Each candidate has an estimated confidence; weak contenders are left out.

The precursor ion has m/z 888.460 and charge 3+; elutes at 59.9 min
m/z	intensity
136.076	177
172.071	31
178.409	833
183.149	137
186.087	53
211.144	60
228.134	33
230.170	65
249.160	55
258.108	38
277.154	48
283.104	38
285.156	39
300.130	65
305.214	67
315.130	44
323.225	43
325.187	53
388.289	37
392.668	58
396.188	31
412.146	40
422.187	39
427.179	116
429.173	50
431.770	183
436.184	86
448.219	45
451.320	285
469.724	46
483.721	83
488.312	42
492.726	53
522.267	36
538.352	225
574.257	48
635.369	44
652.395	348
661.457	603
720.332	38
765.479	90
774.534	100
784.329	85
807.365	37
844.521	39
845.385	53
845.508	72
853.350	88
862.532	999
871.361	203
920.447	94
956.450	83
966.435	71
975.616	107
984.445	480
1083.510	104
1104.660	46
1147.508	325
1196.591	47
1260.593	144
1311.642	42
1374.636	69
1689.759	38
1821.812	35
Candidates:
1. (tmtpro)-GC(cam)M(ox)DSIYLNGQELPLNSK(tmtpro), probability 99%
Formula: C102[13C]14H189N25[15N]4O37S2; Calculated monoisotopic mass: 2662.3592 Da; Share of listed intensity explained: 68%; Backbone bonds with an ion: 14 of 17; Protein: Protocadherin Fat 1 (FAT1, Q14517); Residues: 3975-3992; Neutral mass: 2662.358 Da
Fragment ions: 136.08 -> Imm-Y; 172.07 -> internal NG; 183.15 -> internal LP-CO; 186.09 -> internal GQ; 211.14 -> internal LP; 228.13 -> internal LN; 249.16 -> internal IY-CO; 258.11 -> internal QE; 277.15 -> internal IY; 285.16 -> internal LNG; 300.13 -> internal NGQ; 305.21 -> tag ion; 315.13 -> internal GQE; 325.19 -> internal PLN; 429.17 -> internal NGQE; 431.77 -> y5++; 448.22 -> internal YLNG; 451.32 -> y1; 488.31 -> y6++; 522.27 -> b2; 538.35 -> y2; 635.37 -> y3-NH3; 652.40 -> y3; 720.33 -> b4-CH4SO; 765.48 -> y4; 784.33 -> b4; 807.37 -> b5-CH4SO; 844.52 -> y5-H2O; 845.51 -> y5-NH3; 853.35 -> b5-H2O; 862.53 -> y5; 871.36 -> b5; 920.45 -> b6-CH4SO; 956.45 -> a6; 966.44 -> b6-H2O; 975.62 -> y6; 984.45 -> b6; 1083.51 -> b7-CH4SO; 1104.66 -> y7; 1147.51 -> b7; 1196.59 -> b8-CH4SO; 1260.59 -> b8; 1374.64 -> b9

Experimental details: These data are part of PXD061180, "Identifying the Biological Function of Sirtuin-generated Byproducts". Origin (species): Homo sapiens. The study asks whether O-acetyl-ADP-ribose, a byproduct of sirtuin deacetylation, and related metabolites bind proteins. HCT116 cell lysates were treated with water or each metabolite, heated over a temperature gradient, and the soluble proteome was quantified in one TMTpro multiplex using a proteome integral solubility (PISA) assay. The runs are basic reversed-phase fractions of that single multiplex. Experimental condition: strain: HCT116; material: cell lysate; extract: soluble fraction after 48-58 °C heat gradient; multiplexed treatments: water control, O-acetyl-ADP-ribose, ADP-ribose, nicotinamide, NAD, AMP (1 mM each). Protein digestion was performed with trypsin. The spectra come from Orbitrap Fusion Lumos, and fragmentation was by HCD.